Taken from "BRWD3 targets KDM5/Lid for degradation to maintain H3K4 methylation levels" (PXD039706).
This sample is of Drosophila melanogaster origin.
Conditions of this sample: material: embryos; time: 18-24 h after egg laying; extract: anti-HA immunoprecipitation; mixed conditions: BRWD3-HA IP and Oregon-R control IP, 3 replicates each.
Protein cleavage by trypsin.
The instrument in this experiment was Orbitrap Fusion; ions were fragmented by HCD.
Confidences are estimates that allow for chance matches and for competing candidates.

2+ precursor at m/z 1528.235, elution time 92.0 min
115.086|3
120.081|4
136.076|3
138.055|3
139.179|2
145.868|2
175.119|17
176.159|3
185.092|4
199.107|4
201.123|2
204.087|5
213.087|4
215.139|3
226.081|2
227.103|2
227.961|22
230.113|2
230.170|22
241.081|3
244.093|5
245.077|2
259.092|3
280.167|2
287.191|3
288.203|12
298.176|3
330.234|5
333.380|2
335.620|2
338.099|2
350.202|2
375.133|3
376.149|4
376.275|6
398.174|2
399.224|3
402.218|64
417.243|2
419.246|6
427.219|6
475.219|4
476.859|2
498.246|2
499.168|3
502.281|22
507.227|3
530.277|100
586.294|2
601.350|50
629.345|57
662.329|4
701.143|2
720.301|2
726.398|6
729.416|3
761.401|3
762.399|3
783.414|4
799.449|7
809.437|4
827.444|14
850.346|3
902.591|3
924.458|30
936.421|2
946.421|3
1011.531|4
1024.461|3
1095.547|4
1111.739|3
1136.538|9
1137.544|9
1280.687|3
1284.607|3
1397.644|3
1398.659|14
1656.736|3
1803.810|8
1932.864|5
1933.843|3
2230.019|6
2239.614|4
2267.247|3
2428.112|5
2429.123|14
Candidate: (+229.16)-GDQVPTPSIEFEEGGFPDYVMNEIR
ID confidence: 99%
Alternatives: none
Modifications: a TMT 6/10/11-plex tag on the N-terminus
Intensity explained: 72%
Cleavages seen: 15 of 24
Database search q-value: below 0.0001
Neutral mass: 3054.455 Da
Order taken from the database: P7-S8, I9-E13, G14-F16, P17-D18, M21-N22
Fragment assignments: 175.119 -> y1, 288.203 -> y2, 417.243 -> y3, 662.329 -> y5, 761.401 -> y6, 924.458 -> y7, 1136.538 -> y9, 1397.644 -> y12, 287.191 -> b1, 402.218 -> b2, 530.277 -> b3, 629.345 -> b4, 726.398 -> b5, 827.444 -> b6, 1011.531 -> b8, 809.437 -> b6-H2O, 502.281 -> a3, 601.350 -> a4, 799.449 -> a6, 185.092 -> int. PS, 199.107 -> int. PT, 201.123 -> int. SI, 213.087 -> int. PD, 241.081 -> int. EE-H2O, 244.093 -> int. DQ, 259.092 -> int. EE, 280.167 -> int. VPT-H2O, 298.176 -> int. VPT, 375.133 -> int. MNE, 376.149 -> int. PDY, 399.224 -> int. TPSI, 427.219 -> int. PSIE, 475.219 -> int. PDYV, 720.301 -> int. PDYVMN, 120.081 -> imm(F), 136.076 -> imm(Y), 230.170 -> cleaved tag, 1137.544 -> y9 13C